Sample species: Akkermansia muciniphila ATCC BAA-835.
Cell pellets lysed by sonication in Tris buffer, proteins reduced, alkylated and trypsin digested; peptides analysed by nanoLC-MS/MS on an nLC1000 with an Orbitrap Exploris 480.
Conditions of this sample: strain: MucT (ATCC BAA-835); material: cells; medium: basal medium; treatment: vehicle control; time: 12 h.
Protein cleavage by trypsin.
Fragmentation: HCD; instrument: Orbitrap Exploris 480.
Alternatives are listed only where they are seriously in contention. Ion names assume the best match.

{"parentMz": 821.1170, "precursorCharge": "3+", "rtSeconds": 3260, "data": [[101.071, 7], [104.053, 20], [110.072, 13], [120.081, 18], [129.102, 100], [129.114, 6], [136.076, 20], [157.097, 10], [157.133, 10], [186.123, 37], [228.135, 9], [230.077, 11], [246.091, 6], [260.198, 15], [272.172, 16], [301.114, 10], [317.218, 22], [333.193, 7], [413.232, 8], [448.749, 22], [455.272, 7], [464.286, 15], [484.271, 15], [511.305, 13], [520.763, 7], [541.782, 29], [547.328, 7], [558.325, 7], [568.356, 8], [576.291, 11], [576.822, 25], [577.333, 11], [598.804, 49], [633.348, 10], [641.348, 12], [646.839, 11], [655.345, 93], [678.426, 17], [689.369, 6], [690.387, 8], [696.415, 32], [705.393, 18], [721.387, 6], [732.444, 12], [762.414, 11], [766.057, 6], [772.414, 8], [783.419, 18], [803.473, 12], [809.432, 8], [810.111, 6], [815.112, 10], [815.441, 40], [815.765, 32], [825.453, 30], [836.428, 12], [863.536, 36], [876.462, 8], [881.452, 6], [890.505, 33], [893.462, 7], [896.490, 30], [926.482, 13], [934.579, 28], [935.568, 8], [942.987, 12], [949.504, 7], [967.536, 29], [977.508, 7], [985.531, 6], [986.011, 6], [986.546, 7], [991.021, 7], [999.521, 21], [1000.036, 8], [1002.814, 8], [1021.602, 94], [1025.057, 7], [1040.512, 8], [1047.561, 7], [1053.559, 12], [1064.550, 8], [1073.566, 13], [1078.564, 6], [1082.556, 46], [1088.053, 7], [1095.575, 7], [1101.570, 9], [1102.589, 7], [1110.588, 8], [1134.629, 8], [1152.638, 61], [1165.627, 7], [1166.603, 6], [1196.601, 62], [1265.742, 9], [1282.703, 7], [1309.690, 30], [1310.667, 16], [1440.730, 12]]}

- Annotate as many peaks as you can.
  260.198 [y2], 317.218 [y3], 464.286 [y4], 678.426 [y6], 863.536 [y8], 934.579 [y9], 1021.602 [y10], 511.305 [y10++], 1152.638 [y11], 576.822 [y11++], 1265.742 [y12], 690.387 [y13++], 783.419 [y15++], 157.097 [b2], 228.135 [b3], 455.272 [b5], 568.356 [b6], 696.415 [b7], 825.453 [b8], 413.232 [b8++], 896.490 [b9], 448.749 [b9++], 967.536 [b10], 484.271 [b10++], 1082.556 [b11], 541.782 [b11++], 1196.601 [b12], 598.804 [b12++], 1309.690 [b13], 655.345 [b13++], 1440.730 [b14], 942.987 [b19++], 999.521 [b20++], 1101.570 [b22++], 1165.627 [b23++], 1134.629 [y11-H2O], 1073.566 [y20-NH3++], 949.504 [b10-H2O], 1064.550 [b11-H2O], 646.839 [b13-NH3++], 991.021 [b20-NH3++], 129.102 [a2], 815.112 [p-H2O+++], 815.441 [p-NH3+++], 186.123 [internal-GK], 230.077 [internal-DN], 301.114 [internal-ADN], 333.193 [internal-FGK], 101.071 [imm. Q], 104.053 [imm. M], 120.081 [imm. F], 129.114 [imm. R]

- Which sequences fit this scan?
  GVAARLQEAADNLMSAGKTLFGKI (secure, 99%)

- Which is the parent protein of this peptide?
  Fructose-bisphosphate aldolase (Amuc_0721, B2UQ23), residues 320 to 343.

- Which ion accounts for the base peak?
  The ion at m/z 129.102 is a2, corresponding to the first 2 residues (GV), charge 1+, minus CO.

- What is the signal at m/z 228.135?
  m/z 228.135 corresponds to b3, i.e. the first 3 residues (GVA), charge 1+.